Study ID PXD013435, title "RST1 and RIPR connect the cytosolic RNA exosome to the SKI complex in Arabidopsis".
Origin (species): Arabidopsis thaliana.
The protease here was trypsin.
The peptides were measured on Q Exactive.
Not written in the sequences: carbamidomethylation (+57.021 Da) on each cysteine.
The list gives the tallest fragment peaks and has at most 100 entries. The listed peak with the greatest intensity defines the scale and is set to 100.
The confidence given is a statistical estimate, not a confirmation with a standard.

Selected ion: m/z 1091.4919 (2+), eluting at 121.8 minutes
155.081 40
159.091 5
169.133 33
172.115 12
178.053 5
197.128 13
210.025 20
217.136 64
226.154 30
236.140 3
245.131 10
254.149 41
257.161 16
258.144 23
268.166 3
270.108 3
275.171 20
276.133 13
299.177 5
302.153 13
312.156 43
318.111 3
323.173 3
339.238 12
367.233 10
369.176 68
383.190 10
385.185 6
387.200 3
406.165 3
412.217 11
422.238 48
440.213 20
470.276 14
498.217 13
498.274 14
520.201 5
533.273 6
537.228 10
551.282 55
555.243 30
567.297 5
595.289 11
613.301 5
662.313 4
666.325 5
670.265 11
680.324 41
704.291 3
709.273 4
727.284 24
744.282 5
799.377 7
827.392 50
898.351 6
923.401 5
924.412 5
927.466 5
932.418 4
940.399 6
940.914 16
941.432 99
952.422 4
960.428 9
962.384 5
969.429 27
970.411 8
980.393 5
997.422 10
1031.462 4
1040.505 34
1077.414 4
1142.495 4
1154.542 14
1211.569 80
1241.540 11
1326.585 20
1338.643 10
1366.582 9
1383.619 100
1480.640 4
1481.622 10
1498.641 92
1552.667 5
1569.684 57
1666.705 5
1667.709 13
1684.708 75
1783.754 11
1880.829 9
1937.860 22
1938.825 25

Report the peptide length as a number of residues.
It has 20 residues.

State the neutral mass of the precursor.
That works out to 2180.969 Da: (m/z − 1.00728) × 2.

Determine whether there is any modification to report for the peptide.
Modifications to report: none.

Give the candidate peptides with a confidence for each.
MIGPVDADGDGNVNFEEFQK
Est. probability: 99%
Other possibilities: none close

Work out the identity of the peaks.
155.081	internal GP
169.133	internal PV-CO
197.128	internal PV
217.136	a2
245.131	b2
254.149	internal GPV
257.161	y2-H2O
258.144	y2-NH3
268.166	internal IGP
275.171	y2
276.133	internal FQ
302.153	b3
312.156	internal PVD
367.233	internal IGPV
369.176	internal GPVD
383.190	internal PVDA
385.185	internal GNVN
422.238	y3
470.276	a5
498.217	internal PVDAD
498.274	b5
520.201	internal NFEE
533.273	y4-H2O
551.282	y4
555.243	internal PVDADG
595.289	b6-H2O
613.301	b6
662.313	y5-H2O
666.325	b7-H2O
680.324	y5
827.392	y6
924.412	y7-NH3
940.914	y17++
941.432	y7
960.428	y18-H2O++
969.429	y18++
1040.505	y8
1154.542	y9
1211.569	y10
1241.540	b13
1326.585	y11
1366.582	y12-NH3
1383.619	y12
1480.640	y13-H2O
1481.622	y13-NH3
1498.641	y13
1552.667	y14-NH3
1569.684	y14
1666.705	y15-H2O
1684.708	y15
1880.829	y17
1937.860	y18

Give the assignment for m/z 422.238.
The identity of the m/z 422.238 peak is y3: the last 3 residues (FQK), charge 1+.